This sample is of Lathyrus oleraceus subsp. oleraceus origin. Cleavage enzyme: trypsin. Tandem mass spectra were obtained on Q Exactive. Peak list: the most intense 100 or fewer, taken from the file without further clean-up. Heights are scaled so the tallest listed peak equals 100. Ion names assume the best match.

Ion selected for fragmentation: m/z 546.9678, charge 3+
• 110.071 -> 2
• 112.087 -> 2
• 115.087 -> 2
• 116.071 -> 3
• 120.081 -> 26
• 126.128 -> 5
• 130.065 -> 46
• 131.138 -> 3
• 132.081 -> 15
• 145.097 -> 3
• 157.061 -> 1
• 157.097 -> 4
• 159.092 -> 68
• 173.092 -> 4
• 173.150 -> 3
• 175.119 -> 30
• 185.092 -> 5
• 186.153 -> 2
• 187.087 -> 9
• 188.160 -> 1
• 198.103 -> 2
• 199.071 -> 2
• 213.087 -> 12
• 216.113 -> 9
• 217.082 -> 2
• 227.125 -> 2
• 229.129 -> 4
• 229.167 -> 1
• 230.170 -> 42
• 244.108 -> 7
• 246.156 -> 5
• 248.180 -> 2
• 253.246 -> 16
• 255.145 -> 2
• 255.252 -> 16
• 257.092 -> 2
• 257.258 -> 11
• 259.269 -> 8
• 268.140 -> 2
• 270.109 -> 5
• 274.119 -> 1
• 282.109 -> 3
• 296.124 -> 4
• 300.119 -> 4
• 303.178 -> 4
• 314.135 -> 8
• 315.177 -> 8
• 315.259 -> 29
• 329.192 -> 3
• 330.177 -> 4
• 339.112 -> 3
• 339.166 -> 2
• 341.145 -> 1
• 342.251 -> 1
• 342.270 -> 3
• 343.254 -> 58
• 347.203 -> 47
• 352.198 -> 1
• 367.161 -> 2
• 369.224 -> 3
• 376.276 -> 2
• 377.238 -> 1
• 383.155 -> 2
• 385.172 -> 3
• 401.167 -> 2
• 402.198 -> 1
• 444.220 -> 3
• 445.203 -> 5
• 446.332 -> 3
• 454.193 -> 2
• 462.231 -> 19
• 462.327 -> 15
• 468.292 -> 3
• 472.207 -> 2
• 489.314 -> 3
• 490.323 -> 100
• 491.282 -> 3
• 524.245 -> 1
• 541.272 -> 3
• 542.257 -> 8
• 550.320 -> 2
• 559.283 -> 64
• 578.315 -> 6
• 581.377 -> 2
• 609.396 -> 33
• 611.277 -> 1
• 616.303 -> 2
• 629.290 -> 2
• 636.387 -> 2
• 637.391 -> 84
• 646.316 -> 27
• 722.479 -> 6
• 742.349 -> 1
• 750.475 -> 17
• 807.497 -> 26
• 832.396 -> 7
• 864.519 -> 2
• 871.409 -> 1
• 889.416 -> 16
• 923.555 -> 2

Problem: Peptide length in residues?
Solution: Residue count: 12.

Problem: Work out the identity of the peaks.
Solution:
- y(1) +R, 175.119
- y(2) +A, 246.156
- y(3) +T, 347.203
- y(4) +D, 462.231
- y(5) +P, 559.283
- y(6) +S, 646.316
- y(7) +W, 832.396
- y(8) +G, 889.416
- b(1) +(+229.16)-I, 343.254
- b(2) +F, 490.323
- b(3) +F, 637.391
- b(4) +I, 750.475
- b(5) +G, 807.497
- y(2)-NH3, 229.129
- y(3)-H2O, 329.192
- y(3)-NH3, 330.177
- y(4)-H2O, 444.220
- y(5)-H2O, 541.272
- y(5)-NH3, 542.257
- y(6)-NH3, 629.290
- y(8)-H2O, 871.409
- a(1), 315.259
- a(2), 462.327
- a(3), 609.396
- a(4), 722.479
- int TA-CO, 145.097
- int SP-CO, 157.097
- int TA, 173.092
- int SP, 185.092
- int DT-H2O, 199.071
- int PD, 213.087
- int GW-CO, 216.113
- int DT, 217.082
- int GW, 244.108
- int WS, 274.119
- int SPD-H2O, 282.109
- int PDT-H2O, 296.124
- int SPD, 300.119
- int PDT, 314.135
- int PDTA, 385.172
- int SPDT, 401.167
- R-NH3 immonium, 112.087
- F immonium, 120.081
- W immonium, 159.092
- intact tag, 230.170
- reporter ion, 126.128
- reporter ion, 131.138

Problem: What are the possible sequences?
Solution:
1. (+229.16)-IFFIGWSPDTAR [99%]

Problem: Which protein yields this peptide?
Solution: Actin-depolymerizing factor 2 (KIW84_014675, A0A9D5BNR1, Pisum sativum), residues 92 to 103.

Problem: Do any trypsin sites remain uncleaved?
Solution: Missed cleavages: none.